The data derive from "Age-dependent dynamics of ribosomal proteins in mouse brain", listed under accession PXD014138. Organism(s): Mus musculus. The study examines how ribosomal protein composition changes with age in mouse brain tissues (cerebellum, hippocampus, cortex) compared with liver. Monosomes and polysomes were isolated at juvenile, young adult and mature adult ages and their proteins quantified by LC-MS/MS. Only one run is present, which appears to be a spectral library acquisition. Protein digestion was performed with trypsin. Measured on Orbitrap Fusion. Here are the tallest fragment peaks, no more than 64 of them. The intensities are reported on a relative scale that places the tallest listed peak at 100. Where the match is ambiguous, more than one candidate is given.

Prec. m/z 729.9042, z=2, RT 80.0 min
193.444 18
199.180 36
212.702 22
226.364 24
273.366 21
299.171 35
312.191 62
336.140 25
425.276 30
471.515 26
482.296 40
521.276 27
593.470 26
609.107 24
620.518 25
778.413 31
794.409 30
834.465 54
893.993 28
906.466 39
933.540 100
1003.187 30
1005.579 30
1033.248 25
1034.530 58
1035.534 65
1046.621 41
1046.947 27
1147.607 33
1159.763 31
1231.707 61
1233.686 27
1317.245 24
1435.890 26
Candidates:
1. [+27.9949]-IAVIGAGASGLTC[+57.0215]IK (40%)
Neutral mass: 1457.794 Da
Peak annotations: 521.28 -> y4 | 778.41 -> y7 | 906.47 -> y9 | 1034.53 -> y11 | 1147.61 -> y12 | 312.19 -> b3 | 425.28 -> b4 | 482.30 -> b5 | 299.17 -> IGAG internal | 1035.53 -> y11+i